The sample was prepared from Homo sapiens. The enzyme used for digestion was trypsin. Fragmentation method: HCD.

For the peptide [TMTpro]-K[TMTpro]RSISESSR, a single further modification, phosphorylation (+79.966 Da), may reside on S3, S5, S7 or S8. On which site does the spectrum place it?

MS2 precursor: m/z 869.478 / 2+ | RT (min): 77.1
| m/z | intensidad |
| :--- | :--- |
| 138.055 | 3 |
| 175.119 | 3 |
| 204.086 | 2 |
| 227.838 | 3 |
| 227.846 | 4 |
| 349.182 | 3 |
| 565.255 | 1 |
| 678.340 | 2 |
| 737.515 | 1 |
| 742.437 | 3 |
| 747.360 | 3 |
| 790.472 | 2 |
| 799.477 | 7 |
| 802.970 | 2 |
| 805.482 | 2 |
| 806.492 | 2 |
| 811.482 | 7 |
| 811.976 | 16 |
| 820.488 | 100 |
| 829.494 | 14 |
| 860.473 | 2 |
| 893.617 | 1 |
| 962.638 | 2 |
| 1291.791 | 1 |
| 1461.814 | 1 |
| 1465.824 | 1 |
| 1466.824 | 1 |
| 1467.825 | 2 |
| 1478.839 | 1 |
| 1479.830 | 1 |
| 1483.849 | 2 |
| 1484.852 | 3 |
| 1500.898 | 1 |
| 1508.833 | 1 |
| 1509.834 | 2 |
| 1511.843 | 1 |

Site = S3; peptide = [TMTpro]-K[TMTpro]RS[Phospho]ISESSR. y5 at 565.255 and y6 at 678.340 can be explained by S3 but not by S5. The assignment to S3 agrees with y3 at 349.182, y5 at 565.255 and y6 at 678.340, while the assignment to S7 does not. y3 at 349.182, y5 at 565.255 and y6 at 678.340 can be explained by S3 but not by S8.

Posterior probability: 99%
Annotation:
175.119 y1
349.182 y3
565.255 y5
678.340 y6
737.515 b1
747.360 y7-H3PO4
820.488 precursor-H3PO4 2+
860.473 precursor-H2O 2+
893.617 b2
962.638 b3-H3PO4
1291.791 b6-H3PO4